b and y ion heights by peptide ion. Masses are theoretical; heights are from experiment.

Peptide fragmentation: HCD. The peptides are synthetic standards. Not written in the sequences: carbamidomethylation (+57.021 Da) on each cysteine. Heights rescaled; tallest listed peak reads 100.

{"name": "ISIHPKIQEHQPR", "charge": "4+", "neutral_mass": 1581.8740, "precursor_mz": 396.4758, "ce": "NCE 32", "m_z": [175.119, 201.123, 269.148, 272.172, 397.699, 400.230, 423.899, 451.266, 490.604, 537.289, 592.333, 635.344, 666.332, 794.390], "I": [46, 35, 27, 100, 12, 65, 15, 12, 46, 62, 12, 12, 31, 58], "assignment": ["y1", "b2", "y4(2+)", "y2", "y6(2+)", "y3", "y10(3+)", "b4", "y12(3+)", "y4", "b10(2+)", "y10(2+)", "y5", "y6"]}

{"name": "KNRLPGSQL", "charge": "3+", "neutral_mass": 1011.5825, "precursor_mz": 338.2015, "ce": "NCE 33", "m_z": [132.102, 200.127, 256.669, 305.195, 333.706, 377.222, 385.730, 399.246, 441.251, 512.330, 666.405], "I": [65, 3, 16, 6, 34, 100, 45, 29, 13, 35, 26], "assignment": ["y1", "b3(2+)", "b4(2+)", "b5(2+)", "b6(2+)", "b7(2+)", "y7(2+)", "b3", "b8(2+)", "b4", "b6"]}

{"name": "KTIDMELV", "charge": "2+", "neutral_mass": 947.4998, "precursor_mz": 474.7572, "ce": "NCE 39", "m_z": [118.086, 230.150, 231.170, 343.234, 458.261, 589.301, 718.344, 831.428], "I": [100, 6, 24, 9, 27, 17, 27, 5], "assignment": ["y1", "b2", "y2", "b3", "b4", "b5", "b6", "b7"]}

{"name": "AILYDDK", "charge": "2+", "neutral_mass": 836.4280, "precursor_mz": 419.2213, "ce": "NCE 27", "m_z": [147.113, 185.128, 262.140, 298.213, 327.161, 377.167, 540.230, 653.314, 766.398], "I": [5, 28, 28, 2, 4, 21, 33, 100, 4], "assignment": ["y1", "b2", "y2", "b3", "y5(2+)", "y3", "y4", "y5", "y6"]}

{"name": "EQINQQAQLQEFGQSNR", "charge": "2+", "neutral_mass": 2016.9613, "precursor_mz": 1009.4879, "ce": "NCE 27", "m_z": [175.119, 258.108, 289.162, 371.193, 376.194, 485.235, 504.252, 561.274, 613.294, 708.342, 741.353, 812.390, 824.395, 837.385, 880.937, 940.448, 965.444, 1053.532, 1078.528, 1206.586, 1277.623, 1405.682, 1533.740, 1647.783], "I": [16, 48, 6, 5, 36, 5, 16, 68, 8, 52, 7, 16, 6, 65, 6, 6, 83, 9, 76, 70, 100, 59, 17, 33], "assignment": ["y1", "b2", "y2", "b3", "y3", "b4", "y4", "y5", "b5", "y6", "b6", "b7", "y14(2+)", "y7", "y15(2+)", "b8", "y8", "b9", "y9", "y10", "y11", "y12", "y13", "y14"]}

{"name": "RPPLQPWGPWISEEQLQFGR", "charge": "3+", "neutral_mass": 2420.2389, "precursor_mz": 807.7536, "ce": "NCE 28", "m_z": [175.119, 232.140, 254.161, 296.682, 345.208, 379.209, 464.298, 466.759, 507.267, 515.285, 547.267, 592.357, 603.809, 608.325, 620.352, 664.867, 708.383, 745.375, 748.410, 772.904, 773.886, 837.425, 875.489, 877.453, 901.455, 915.452, 932.510, 957.997, 1006.495, 1022.026, 1093.527, 1206.611, 1215.642, 1328.726, 1392.691, 1415.758, 1489.743, 1546.765], "I": [5, 16, 5, 2, 2, 31, 7, 11, 36, 22, 5, 56, 2, 37, 25, 27, 11, 16, 30, 5, 2, 9, 25, 38, 10, 11, 51, 12, 26, 2, 100, 20, 30, 8, 2, 4, 2, 2], "assignment": ["y1", "y2", "b2", "b5(2+)", "b6(2+)", "y3", "b4", "b8(2+)", "y4", "b9(2+)", "y9(2+)", "b5", "y10(2+)", "b10(2+)", "y5", "b11(2+)", "b12(2+)", "y12(2+)", "y6", "b13(2+)", "y13(2+)", "b14(2+)", "b7", "y7", "b15(2+)", "y15(2+)", "b8", "b16(2+)", "y8", "b17(2+)", "y9", "y10", "b10", "b11", "y11", "b12", "y12", "y13"]}